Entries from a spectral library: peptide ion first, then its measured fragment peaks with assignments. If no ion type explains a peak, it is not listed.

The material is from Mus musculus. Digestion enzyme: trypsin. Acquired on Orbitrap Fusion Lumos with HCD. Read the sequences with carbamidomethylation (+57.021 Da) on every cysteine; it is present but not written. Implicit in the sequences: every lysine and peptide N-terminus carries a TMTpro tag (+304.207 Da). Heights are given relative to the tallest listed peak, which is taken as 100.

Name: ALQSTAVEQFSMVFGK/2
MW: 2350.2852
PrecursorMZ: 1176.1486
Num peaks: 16
305.215 46 tag ion
348.256 33 a1
376.252 100 b1
451.320 54 y1
489.337 80 b2
508.342 74 y2
617.393 41 b3
655.409 87 y3
704.428 36 b4
754.478 28 y4
787.462 27 b5-18
805.475 39 b5
876.513 61 b6
885.519 25 y5
975.578 40 b7
1104.625 28 b8
Assignment confidence: confident, 99%

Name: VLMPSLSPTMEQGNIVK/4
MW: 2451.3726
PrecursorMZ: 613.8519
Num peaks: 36
104.053 11 imm. M
157.097 5 int PS-28
167.082 11 int PS-18
171.113 3 int PT-28
172.072 3 int GN
181.097 5 int PT-18
185.092 7 int PS
199.108 6 int PT
261.091 4 int ME
268.129 4 int SPT-18
286.140 3 int SPT
300.131 3 int QGN
305.215 8 tag ion
312.138 4 int PTM-18
330.148 3 int PTM
376.288 7 a1
385.208 7 int PSLS
404.283 30 b1
451.321 100 y1
459.191 8 int PTME
517.368 71 b2
550.389 97 y2
587.251 6 int PTMEQ
620.415 7 a3
648.409 95 b3
663.474 11 y3
710.895 3 y10^2
777.520 3 y4
814.483 25 b5-18
832.494 21 b5
834.541 9 y5
927.567 4 b6-18
945.576 10 b6
962.597 4 y6
1014.600 6 b7-18
1032.611 15 b7
Assignment confidence: confident, 99%

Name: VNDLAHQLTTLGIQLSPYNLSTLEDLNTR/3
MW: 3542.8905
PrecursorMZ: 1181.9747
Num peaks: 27
110.071 33 imm. H
305.214 14 tag ion
375.166 8 int PYN
404.283 8 b1
477.771 33 b6^2
503.292 47 y4
541.800 100 b7^2
598.341 75 b8^2
618.325 15 y5
633.351 36 b3
639.859 49 b9-18^2
648.867 16 b9^2
690.380 41 b10-18^2
699.388 12 b10^2
746.441 19 b4
746.925 30 b11-18^2
775.434 13 b12-18^2
784.444 46 b12^2
817.474 73 b5
905.019 9 b14^2
954.532 34 b6
961.489 14 y8
1048.526 39 y9
1082.590 11 b7
1275.651 16 y11
1535.770 34 y13
1622.800 14 y14
Assignment confidence: confident, 99%

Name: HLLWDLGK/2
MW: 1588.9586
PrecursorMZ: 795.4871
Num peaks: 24
110.071 8 imm. H
159.092 3 imm. W
302.113 3 int WD
305.214 31 tag ion
414.279 43 a1
442.274 100 b1
451.320 22 y1
508.342 40 y2
527.363 16 a2
528.282 3 int LLWD
555.358 73 b2
621.426 43 y3
640.446 9 a3
668.442 58 b3
736.454 29 y4
826.530 8 a4
854.523 12 b4
922.533 36 y5
969.549 51 b5
1035.617 26 y6
1054.639 4 a6
1082.635 12 b6
1139.661 5 b7
1148.700 18 y7
Assignment confidence: confident, 99%

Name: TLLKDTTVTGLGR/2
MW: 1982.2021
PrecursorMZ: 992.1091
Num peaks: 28
175.119 12 y1
232.141 6 y2
305.214 11 tag ion
402.247 10 y4
406.262 20 b1
503.294 11 y5
519.347 12 b2
602.363 8 y6
604.436 4 a3
632.431 12 b3
691.432 4 b7^2
703.410 7 y7
740.963 6 b8^2
786.449 4 y8-18
789.482 3 y12^2
791.494 5 b9^2
804.459 100 y8
820.001 8 b10^2
876.539 3 b11^2
902.458 3 y9-17
919.487 15 y9
983.105 17 parent-18^2
1064.735 5 b4
1179.759 19 b5
1351.787 9 y10
1464.877 8 y11
1480.912 3 b8
1577.959 8 y12
Assignment confidence: confident, 99%

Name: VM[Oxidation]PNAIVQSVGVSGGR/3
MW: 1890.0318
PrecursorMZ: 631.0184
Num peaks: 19
158.093 7 y1-17
175.119 22 y1
283.141 21 int PNA
289.162 8 y3
305.215 14 tag ion
376.194 18 y4
404.283 30 b1
487.321 12 b2-64
532.285 55 y6
551.320 100 b2
718.385 55 y8
762.414 11 b4
769.453 11 b5-64
828.432 11 y9-18
829.420 16 y9-17
833.453 65 b5
846.444 61 y9
945.513 75 y10
1058.598 15 y11
Assignment confidence: confident, 99%